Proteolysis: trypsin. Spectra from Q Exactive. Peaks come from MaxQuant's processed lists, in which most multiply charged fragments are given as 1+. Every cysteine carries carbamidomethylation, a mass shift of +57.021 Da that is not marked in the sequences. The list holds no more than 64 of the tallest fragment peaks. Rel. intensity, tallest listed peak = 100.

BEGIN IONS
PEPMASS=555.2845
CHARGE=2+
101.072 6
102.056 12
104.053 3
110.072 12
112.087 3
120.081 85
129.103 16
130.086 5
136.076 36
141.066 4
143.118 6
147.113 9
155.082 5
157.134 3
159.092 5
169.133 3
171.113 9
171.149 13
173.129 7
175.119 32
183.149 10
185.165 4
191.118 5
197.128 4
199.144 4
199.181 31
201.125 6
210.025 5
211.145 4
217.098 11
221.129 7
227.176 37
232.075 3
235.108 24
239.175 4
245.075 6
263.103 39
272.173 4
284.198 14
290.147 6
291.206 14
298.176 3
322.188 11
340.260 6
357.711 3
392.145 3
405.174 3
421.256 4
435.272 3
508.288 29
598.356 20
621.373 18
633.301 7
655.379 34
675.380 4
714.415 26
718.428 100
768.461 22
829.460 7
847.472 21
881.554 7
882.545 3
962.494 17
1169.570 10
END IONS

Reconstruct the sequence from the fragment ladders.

With m/z 555.2845 and charge 2+, the precursor has a neutral mass of 1108.554 Da.

Start at 19.018 (water plus a proton) and follow the y series from the C-terminus:
y1 175.119: +156.101 = R
y2 322.188: +147.069 = F
y3 421.256: +99.068 = V
y4 508.288: +87.032 = S
y5 621.373: +113.085 = L/I
y6 718.428: +97.055 = P
y7 847.472: +129.044 = E
y8 962.494: +115.022 = D
Gap from the last y ion to MH+: 147.07 = F

b ladder as read from the N-terminus, with a proton (1.007) as the base:
b2 263.103: +262.096 = a gap that may be D + F, or M + M (this step gives no order)
b3 392.145: +129.042 = E

Matched peptide: FDEPLSVFR. Calculated mass: 1108.555 Da. Telling L from I takes more than these masses.

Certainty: 0.99
Interpreted peaks:
ion	m/z
imm. E	102.056
imm. R-NH3	112.087
imm. F	120.081
int(LS-CO)	173.129
y1	175.119
int(PL-CO)	183.149
int(LS)	201.125
int(PL)	211.145
a2	235.108
int(DE)	245.075
b2	263.103
int(PLS)	298.176
y2	322.188
b3	392.145
y3	421.256
y4	508.288
y5	621.373
y6	718.428
y7-H2O	829.460
y7	847.472
y8	962.494